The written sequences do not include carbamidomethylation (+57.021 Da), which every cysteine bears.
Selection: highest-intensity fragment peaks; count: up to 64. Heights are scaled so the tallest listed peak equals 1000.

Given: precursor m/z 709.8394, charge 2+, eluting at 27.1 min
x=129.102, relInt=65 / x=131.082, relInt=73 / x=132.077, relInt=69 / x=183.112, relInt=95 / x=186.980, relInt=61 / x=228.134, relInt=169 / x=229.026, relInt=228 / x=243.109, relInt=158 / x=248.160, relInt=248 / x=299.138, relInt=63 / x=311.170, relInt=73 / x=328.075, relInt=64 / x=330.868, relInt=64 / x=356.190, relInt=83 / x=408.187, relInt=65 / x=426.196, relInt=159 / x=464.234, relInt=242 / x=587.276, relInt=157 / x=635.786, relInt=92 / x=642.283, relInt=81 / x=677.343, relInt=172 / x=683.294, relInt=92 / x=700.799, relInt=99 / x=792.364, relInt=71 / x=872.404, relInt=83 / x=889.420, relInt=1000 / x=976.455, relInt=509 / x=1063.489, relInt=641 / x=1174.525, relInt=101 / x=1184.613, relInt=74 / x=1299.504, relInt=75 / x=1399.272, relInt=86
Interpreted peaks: 248.160 y2 +TK; 464.234 y4 +TD; 677.343 y6 +NV; 792.364 y7 +D; 889.420 y8 +P; 976.455 y9 +S; 1063.489 y10 +S; 228.134 b2 +LN; 356.190 b3 +Q; 129.102 y1-H2O; 872.404 y8-NH3; 1174.525 y11-NH3; 587.276 y11-H2O++; 426.196 b4-NH3; 243.109 int NQ
Matches:
- LNQSSPDNVTDTK: very high
Modifications: none | Formula: C57H95N17O25 | Calculated monoisotopic mass: 1417.6685 Da | Explained intensity: 73% | Cleavages seen: 8 of 12 | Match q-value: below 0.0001 | From protein: Calmodulin-regulated spectrin-associated protein 2 (CAMSAP2, Q08AD1) | Position in protein: 595-607 | Taxon: Homo sapiens | Precursor neutral mass: 1417.664 Da

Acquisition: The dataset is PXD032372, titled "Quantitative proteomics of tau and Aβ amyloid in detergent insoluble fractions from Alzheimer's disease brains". Sample organism: Homo sapiens. Peptides were produced with trypsin as the protease. Instrument: Orbitrap Eclipse (fragmentation by HCD).